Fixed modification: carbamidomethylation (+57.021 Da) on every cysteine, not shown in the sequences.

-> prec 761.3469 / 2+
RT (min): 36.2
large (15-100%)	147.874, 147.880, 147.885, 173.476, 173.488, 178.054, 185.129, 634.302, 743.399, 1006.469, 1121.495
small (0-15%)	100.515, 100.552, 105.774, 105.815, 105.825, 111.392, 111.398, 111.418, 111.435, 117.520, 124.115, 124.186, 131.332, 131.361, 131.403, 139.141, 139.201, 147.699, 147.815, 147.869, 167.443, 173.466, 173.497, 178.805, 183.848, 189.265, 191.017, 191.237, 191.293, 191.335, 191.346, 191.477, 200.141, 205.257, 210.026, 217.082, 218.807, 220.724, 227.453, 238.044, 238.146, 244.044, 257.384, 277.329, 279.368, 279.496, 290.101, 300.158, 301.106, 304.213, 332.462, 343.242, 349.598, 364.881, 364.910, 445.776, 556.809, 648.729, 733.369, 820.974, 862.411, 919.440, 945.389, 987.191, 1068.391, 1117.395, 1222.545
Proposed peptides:
1) LADTDSGEVGELCR - 99%
Modifications: only the fixed ones
Formula: C60H100N18O26S
Monoisotopic mass: 1520.6777 Da
Precursor mass error: +1.0 ppm
Explained intensity: 18%
Bonds covered: 8 of 13
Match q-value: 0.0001
Protein match: Methyl-accepting chemotaxis protein (DVU_0935, Q72DJ4)
Protein's organism: Nitratidesulfovibrio vulgaris
Neutral mass: 1520.679 Da
Interpreted peaks: 185.129 is b2, 300.158 is b3, 634.302 is y5, 733.369 is y6, 862.411 is y7, 919.440 is y8, 1006.469 is y9, 1121.495 is y10, 1222.545 is y11

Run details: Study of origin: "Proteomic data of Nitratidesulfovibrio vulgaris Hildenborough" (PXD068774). The sample was obtained from Nitratidesulfovibrio vulgaris str. Hildenborough. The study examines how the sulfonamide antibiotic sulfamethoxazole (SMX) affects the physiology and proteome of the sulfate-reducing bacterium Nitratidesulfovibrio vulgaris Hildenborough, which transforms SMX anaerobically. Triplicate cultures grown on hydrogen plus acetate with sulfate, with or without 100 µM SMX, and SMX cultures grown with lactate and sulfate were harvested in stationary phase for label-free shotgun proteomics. Digested with trypsin. Run on Orbitrap Fusion, fragmented with HCD.